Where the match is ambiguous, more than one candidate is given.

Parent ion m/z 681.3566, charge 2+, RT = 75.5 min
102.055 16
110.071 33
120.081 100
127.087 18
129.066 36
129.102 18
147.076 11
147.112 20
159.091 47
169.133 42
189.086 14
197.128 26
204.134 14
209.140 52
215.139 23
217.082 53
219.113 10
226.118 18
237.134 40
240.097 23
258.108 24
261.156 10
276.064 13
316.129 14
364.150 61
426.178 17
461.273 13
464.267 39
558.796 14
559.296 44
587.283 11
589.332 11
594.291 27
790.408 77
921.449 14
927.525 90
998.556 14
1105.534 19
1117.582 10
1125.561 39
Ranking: {"TDFAPQLQSLNK": "99%"}
Formula: C60H96N16O20; Matched intensity: 38%; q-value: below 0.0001; From protein: Serine hydrolase BPHL (Bphl, Q8R164); Neutral mass: 1360.699 Da
Fragment assignments: 120.081: Imm-F, 927.525: y8, 364.150: b3, 217.082: b2, 464.267: y8^2, 147.112: y1, 129.102: y1-H2O, 189.086: a2, 998.556: y9, 461.273: y4, 589.332: y5, 261.156: y2

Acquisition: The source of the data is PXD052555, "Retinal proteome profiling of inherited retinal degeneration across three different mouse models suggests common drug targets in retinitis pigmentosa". Sample from Mus musculus. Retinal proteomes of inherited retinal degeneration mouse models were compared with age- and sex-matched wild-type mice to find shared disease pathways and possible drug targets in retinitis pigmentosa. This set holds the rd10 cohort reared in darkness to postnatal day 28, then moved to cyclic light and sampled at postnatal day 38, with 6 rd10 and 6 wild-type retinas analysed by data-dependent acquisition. Sample conditions: material: retina; genotype: wild type; health: healthy; time: postnatal day 38; setting: dark rearing to postnatal day 28, then cyclic light rearing for 9 days; sex: female. The protein sample was treated with trypsin for digestion. Data were collected with HCD fragmentation on Q Exactive.